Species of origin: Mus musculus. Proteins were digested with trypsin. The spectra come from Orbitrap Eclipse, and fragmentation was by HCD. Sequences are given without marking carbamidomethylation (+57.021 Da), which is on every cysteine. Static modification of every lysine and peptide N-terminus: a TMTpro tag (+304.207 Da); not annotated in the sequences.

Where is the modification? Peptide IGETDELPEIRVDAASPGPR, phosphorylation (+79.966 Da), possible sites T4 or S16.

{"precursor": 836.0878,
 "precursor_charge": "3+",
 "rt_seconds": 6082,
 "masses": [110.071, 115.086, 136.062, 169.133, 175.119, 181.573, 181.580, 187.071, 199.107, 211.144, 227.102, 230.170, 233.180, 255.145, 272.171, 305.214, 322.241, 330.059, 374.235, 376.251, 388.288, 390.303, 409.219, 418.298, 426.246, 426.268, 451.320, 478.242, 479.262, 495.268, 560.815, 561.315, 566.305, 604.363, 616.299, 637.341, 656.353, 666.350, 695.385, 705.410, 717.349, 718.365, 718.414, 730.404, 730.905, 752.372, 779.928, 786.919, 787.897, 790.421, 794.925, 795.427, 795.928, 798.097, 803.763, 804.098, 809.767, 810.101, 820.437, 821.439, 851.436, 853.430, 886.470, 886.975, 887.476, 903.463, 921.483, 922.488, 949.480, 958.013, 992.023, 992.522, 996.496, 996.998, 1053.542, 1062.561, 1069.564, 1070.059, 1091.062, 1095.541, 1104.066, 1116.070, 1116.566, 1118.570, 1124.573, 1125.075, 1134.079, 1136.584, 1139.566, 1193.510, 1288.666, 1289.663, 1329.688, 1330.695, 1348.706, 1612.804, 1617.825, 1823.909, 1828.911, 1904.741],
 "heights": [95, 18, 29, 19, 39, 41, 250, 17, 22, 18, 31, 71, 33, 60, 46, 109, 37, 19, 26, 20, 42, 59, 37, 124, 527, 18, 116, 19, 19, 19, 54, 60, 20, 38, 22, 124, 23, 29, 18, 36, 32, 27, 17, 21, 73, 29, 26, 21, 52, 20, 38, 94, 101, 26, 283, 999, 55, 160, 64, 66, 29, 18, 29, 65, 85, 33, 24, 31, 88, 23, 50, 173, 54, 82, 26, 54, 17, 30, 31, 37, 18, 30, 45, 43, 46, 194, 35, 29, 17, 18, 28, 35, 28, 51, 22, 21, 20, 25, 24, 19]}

Take b5 at 820.437, b6 at 949.480 and b7 at 1062.561: this evidence fits S16 and not T4. S16 bears the modification, and the peptide is IGETDELPEIRVDAAS[Phospho]PGPR.

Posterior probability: 0.99
Interpreted peaks:
| m/z | ion |
|---|---|
| 426.25 | y4 |
| 637.34 | y7-H3PO4 |
| 418.30 | b1 |
| 305.21 | whole tag |
| 949.48 | b6 |
| 821.44 | b5 iso1 |
| 820.44 | b5 |
| 561.32 | y11-H3PO4++ iso1 |
| 255.15 | y2-NH3 |
| 390.30 | a1 |
| 1062.56 | b7 |
| 560.82 | y11-H3PO4++ |
| 992.02 | b16-H3PO4++ |
| 272.17 | y2 |
| 175.12 | y1 |
| 604.36 | b3 |
| 794.93 | y15-H3PO4++ |
| 409.22 | y4-NH3 |
| 705.41 | b4 |
| 1289.66 | b9 iso1 |
| 752.37 | y8-H3PO4 |
| 851.44 | y9-H3PO4 |
| 886.47 | b13++ |
| 1288.67 | b9 |
| 921.48 | a6 |
| 730.40 | y14-H3PO4++ |
| 566.31 | y6-H3PO4 |
| 495.27 | y5-H3PO4 |